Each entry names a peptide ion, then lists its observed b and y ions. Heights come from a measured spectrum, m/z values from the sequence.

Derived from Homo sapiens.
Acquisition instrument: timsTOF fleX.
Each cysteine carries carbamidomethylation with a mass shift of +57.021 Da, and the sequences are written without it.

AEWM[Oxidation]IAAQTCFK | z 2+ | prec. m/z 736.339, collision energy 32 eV
```text
387.166:0.55 "b3"
534.202:0.72 "b4"
555.260:0.30 "y4"
647.286:0.50 "b5"
683.318:0.72 "y5"
718.323:0.45 "b6"
754.355:1.00 "y6"
789.360:0.29 "b7"
825.392:0.47 "y7"
917.419:0.71 "b8"
938.476:0.10 "y8"
1018.466:0.36 "b9"
1085.512:0.28 "y9"
1178.497:0.19 "b10"
1271.591:0.18 "y10"
1325.565:0.39 "b11"
```

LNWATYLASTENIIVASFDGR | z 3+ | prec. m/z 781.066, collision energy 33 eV
```text
432.732:1.00 "y8++"
485.251:0.55 "b4"
652.305:0.35 "y6"
704.857:0.46 "y13++"
751.373:0.29 "y7"
864.457:0.34 "y8"
933.483:0.47 "b8"
1091.584:0.52 "y10"
```

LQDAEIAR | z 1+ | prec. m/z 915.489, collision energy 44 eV
```text
557.257:0.34 "b5"
559.320:1.00 "y5"
670.341:0.32 "b6"
674.347:0.39 "y6"
741.378:0.34 "b7"
```